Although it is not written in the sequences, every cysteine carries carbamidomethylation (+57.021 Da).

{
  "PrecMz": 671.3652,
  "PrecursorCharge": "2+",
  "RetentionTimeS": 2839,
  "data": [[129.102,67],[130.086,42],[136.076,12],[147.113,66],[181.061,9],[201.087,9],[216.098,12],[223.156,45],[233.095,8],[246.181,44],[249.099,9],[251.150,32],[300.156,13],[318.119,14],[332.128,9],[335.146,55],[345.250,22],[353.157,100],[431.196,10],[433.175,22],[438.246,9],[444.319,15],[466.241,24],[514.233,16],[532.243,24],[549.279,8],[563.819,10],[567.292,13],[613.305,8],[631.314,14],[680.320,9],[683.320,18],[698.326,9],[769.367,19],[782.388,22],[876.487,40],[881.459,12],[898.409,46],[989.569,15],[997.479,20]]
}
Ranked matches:
  SQHITMAEVVVK [confident]
Modified residues: none | Formula: C58H100N16O18S | Monoisotopic mass: 1340.7122 Da | Error: +2.7 ppm | Bonds covered: 10 of 11 | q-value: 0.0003
Peak labels:
ion	m/z
b3	353.157
y1-18	129.102
y1	147.113
b3-18	335.146
b8	898.409
int. HI-28	223.156
y2	246.181
y1-17	130.086
y8	876.487
int. HI	251.150
b4	466.241
int. TMAE	433.175
y3	345.250
b9	997.479
b7	769.367
y4	444.319
y9	989.569
int. AEV	300.156
b5	567.292
b2	216.098
int. MAEV	431.196
y10^2	563.819
a4	438.246
b6-18	680.320
int. AE	201.087
int. MAE	332.128
b6	698.326
int. TM	233.095
b5-18	549.279

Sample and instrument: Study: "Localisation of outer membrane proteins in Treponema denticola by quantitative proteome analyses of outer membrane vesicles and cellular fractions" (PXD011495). Sample from Treponema denticola ATCC 35405. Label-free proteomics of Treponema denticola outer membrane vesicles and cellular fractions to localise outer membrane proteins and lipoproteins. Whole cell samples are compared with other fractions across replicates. Sample conditions: strain: ATCC 35405. The digest was prepared with trypsin. MS2 spectra: HCD, acquired on Q Exactive.